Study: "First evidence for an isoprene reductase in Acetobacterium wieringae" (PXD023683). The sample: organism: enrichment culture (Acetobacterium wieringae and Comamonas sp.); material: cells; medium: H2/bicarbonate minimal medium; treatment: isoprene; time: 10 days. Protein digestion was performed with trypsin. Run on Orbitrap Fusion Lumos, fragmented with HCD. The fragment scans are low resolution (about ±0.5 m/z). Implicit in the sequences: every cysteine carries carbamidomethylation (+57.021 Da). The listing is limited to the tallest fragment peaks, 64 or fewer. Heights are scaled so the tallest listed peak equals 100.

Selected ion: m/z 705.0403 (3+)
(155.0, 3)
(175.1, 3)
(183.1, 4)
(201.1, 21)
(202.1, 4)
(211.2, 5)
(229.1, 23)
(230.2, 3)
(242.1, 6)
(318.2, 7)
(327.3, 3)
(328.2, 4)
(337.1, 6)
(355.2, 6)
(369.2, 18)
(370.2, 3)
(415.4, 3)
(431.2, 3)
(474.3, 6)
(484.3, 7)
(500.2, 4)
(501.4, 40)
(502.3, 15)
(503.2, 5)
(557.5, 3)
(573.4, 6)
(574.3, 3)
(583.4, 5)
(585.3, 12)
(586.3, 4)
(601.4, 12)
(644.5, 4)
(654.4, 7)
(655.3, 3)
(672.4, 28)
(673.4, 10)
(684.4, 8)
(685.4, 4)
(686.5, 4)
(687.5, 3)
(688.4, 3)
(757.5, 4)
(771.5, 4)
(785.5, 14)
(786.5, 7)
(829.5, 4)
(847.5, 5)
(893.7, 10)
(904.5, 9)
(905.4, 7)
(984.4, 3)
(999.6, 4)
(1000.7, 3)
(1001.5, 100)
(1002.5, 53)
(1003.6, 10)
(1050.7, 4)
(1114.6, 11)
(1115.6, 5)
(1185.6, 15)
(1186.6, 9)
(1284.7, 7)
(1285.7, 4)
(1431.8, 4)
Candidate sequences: {"EVVPGSLFVAIPGYVTDGHR": "99%"}
Error: -0.6 ppm
Backbone bonds with an ion: 14 of 19
Neutral mass: 2112.099 Da
Residues whose order the peaks leave open: E1-V2, P4-L7, G18-H19
Ions assigned:
175.1: y(1)
369.2: y(3)
484.3: y(4)
585.3: y(5)
684.4: y(6)
847.5: y(7)
904.5: y(8)
1001.5: y(9)
501.4: y(9) 2+
1114.6: y(10)
1185.6: y(11)
1284.7: y(12)
1431.8: y(13)
893.7: y(17) 2+
229.1: b(2)
328.2: b(3)
999.6: b(10)
211.2: b(2)-H2O
201.1: a(2)
654.4: a(7)
370.2: y(3) iso1
586.3: y(5) iso1
685.4: y(6) iso1
1000.7: b(10) iso1
1002.5: y(9) iso1
1115.6: y(10) iso1
1186.6: y(11) iso1
1285.7: y(12) iso1